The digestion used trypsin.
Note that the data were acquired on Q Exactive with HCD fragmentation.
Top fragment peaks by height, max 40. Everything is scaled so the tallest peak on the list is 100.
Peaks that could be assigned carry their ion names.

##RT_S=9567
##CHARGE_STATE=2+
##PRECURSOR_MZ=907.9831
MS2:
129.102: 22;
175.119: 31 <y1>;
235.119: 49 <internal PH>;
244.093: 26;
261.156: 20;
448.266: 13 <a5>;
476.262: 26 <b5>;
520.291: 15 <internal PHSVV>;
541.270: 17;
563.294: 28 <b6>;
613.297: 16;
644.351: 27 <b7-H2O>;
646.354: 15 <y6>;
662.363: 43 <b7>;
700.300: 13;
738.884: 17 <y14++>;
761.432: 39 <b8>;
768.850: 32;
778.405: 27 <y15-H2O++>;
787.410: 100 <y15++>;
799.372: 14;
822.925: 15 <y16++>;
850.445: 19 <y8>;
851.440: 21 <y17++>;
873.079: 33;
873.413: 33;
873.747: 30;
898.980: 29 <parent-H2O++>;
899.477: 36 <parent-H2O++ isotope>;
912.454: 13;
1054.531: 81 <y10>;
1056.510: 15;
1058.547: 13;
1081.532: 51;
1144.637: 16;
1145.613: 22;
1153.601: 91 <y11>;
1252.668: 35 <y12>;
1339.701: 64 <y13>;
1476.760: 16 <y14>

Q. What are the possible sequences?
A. IGAPHSVVFGGFSAEALR
Assignment confidence: 99%
Next best: none found

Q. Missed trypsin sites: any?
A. Zero.

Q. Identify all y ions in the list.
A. y1, y6, y8, y10, y11, y12, y13, y14, y15, y16 and y17.

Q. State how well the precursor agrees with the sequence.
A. Error +2.3 ppm vs. calculated m/z 907.9810.